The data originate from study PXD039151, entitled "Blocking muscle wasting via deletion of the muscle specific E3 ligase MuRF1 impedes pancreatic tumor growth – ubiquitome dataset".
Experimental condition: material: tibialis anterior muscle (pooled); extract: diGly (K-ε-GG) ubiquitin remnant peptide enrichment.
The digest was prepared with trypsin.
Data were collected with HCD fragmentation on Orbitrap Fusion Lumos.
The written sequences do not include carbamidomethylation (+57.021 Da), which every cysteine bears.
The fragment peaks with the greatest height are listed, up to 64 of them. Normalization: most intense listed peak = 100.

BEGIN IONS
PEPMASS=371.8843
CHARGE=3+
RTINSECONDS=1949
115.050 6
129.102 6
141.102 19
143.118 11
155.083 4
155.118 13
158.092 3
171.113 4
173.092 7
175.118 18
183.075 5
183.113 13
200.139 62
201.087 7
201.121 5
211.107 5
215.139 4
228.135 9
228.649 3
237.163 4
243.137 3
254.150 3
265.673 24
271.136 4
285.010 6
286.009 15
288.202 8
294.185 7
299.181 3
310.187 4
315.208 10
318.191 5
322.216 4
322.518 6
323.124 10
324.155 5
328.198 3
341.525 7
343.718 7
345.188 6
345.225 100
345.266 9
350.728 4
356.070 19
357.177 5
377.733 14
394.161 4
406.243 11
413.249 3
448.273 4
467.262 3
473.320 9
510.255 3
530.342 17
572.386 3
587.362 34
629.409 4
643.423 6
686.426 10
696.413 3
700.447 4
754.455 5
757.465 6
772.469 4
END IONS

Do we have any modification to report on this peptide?
Yes - a diglycine remnant of ubiquitin on K6.

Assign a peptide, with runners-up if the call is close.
{"NIEAVK(+114.04)GLR": "confident"}

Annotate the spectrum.
- 175.118: y1
- 288.202: y2
- 345.225: y3
- 587.362: y4
- 294.185: y4^2+
- 686.426: y5
- 343.718: y5^2+
- 757.465: y6
- 228.135: b2
- 357.177: b3
- 158.092: y1-NH3
- 328.198: y3-NH3
- 211.107: b2-NH3
- 510.255: b5-NH3
- 200.139: a2
- 143.118: int AV-CO
- 171.113: int AV
- 173.092: int EA-CO
- 183.075: int EA-H2O
- 201.087: int EA
- 413.249: int AVK(+114.04)

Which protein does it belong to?
Myosin-4 (Myh4, Q5SX39), residues 1837 to 1845; it is shared, with other genes numbering 1.

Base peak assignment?
m/z: 345.225 | Ion: y3 | Description: the last 3 residues (GLR), charge 1+

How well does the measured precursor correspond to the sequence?
The theoretical m/z is 371.8840, which gives an error of +0.8 ppm.